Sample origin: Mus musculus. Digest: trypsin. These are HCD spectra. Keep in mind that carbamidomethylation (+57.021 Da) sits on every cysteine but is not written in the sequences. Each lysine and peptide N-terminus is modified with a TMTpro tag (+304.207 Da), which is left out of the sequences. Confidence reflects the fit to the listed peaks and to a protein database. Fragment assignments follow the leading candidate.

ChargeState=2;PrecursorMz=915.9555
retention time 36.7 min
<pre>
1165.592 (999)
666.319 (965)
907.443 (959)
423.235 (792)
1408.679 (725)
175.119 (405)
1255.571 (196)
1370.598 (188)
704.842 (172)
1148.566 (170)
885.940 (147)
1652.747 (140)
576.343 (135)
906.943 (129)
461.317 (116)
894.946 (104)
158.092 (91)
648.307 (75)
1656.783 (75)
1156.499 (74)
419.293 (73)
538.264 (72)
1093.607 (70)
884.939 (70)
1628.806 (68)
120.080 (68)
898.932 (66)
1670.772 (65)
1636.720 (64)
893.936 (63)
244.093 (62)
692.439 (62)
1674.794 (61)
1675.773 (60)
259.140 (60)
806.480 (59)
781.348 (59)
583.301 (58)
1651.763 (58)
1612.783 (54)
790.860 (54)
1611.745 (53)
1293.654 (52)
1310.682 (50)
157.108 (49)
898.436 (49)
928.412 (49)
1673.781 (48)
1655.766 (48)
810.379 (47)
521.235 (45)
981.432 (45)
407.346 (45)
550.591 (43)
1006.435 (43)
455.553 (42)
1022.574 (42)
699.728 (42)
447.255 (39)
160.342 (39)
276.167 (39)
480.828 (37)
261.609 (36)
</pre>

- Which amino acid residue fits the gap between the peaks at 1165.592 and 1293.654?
  Peak-to-peak difference 128.062; matches glutamine (Q), residue mass 128.059.

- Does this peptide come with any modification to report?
  No, none to report.

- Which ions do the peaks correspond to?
  175.119  y1 +R
276.167  y2 +T
423.235  y3 +F
538.264  y4 +D
666.319  y5 +Q
781.348  y6 +D
928.412  y7 +F
1156.499  y9 +NN
1255.571  y10 +V
1370.598  y11 +D
461.317  b1 +R
576.343  b2 +D
1165.592  b7
583.301  b7^2
1293.654  b8 +Q
1408.679  b9 +D
704.842  b9^2
1656.783  b11 +FT
157.108  y1-H2O
158.092  y1-NH3
259.140  y2-NH3
521.235  y4-NH3
648.307  y5-H2O
1148.566  b7-NH3
1628.806  a11
906.943  parent-H2O^2
907.443  parent-NH3^2
244.093  int(DQ)
120.080  F immonium

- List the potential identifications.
  RDVNNFDQDFTR, confident, 99%

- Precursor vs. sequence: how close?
  Against the calculated m/z of 915.9563, the error is -0.9 ppm.

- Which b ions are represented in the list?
  b1, b2, b7, b8, b9 and b11.

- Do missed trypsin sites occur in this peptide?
  1; cleavage was missed after R1.

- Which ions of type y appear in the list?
  y1, y2, y3, y4, y5, y6, y7, y9, y10 and y11.